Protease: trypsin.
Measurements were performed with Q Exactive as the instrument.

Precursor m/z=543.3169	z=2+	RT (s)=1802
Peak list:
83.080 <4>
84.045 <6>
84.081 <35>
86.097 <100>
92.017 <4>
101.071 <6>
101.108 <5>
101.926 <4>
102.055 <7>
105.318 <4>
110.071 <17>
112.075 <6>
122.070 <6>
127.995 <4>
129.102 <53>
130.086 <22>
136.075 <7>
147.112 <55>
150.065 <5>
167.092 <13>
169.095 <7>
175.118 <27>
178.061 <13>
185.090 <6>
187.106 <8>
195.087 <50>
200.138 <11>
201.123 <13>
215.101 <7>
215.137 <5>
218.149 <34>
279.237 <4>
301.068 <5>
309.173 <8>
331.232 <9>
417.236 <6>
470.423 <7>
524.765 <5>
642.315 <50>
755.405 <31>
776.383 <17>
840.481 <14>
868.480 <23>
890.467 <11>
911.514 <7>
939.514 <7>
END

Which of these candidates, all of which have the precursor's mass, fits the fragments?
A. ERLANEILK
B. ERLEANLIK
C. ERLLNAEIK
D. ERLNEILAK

D, namely ERLNEILAK.

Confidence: 0.98
Peak identities: Imm-E-H2O 84.045, Imm-K-NH3 84.081, Imm-L/I 86.097, Imm-K 101.108, a1 102.055, y1-H2O 129.102, y1-NH3 130.086, y1 147.112, y2-H2O 200.138, y2-NH3 201.123, y2 218.149, y3 331.232, b5 642.315, b6 755.405, b7 868.480, b8 939.514